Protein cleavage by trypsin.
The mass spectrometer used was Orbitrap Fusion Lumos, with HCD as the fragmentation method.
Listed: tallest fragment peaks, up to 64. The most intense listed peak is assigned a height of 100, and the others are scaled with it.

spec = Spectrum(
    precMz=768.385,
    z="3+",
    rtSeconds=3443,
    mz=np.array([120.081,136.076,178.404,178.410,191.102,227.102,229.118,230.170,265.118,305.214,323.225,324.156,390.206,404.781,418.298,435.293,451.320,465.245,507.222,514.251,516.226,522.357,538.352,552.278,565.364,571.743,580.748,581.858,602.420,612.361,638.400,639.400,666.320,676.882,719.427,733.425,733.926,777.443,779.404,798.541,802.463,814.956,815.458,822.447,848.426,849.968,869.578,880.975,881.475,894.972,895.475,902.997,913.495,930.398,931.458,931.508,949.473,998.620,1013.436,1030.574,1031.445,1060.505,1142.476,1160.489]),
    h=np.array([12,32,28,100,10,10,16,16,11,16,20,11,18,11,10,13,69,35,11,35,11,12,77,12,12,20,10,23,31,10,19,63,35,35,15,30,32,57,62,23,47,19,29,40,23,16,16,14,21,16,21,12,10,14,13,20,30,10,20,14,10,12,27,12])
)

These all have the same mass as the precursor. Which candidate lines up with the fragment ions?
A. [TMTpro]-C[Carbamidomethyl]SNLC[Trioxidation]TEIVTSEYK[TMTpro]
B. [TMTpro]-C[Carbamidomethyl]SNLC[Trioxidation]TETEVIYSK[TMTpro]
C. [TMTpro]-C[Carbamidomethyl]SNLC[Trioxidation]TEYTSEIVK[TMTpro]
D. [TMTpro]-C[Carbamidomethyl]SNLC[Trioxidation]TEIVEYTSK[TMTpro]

[TMTpro]-C[Carbamidomethyl]SNLC[Trioxidation]TEIVEYTSK[TMTpro], choice D.

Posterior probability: 90%
Labelled peaks: 451.320 is y1 +K[TMTpro], 538.352 is y2 +S, 639.400 is y3 +T, 802.463 is y4 +Y, 931.508 is y5 +E, 1030.574 is y6 +V, 465.245 is b1 +[TMTpro]-C[Carbamidomethyl], 552.278 is b2 +S, 666.320 is b3 +N, 779.404 is b4 +L, 930.398 is b5 +C[Trioxidation], 1031.445 is b6 +T, 1160.489 is b7 +E, 913.495 is y5-H2O, 1013.436 is b6-H2O, 1142.476 is b7-H2O, 136.076 is imm(Y), 305.214 is tag ion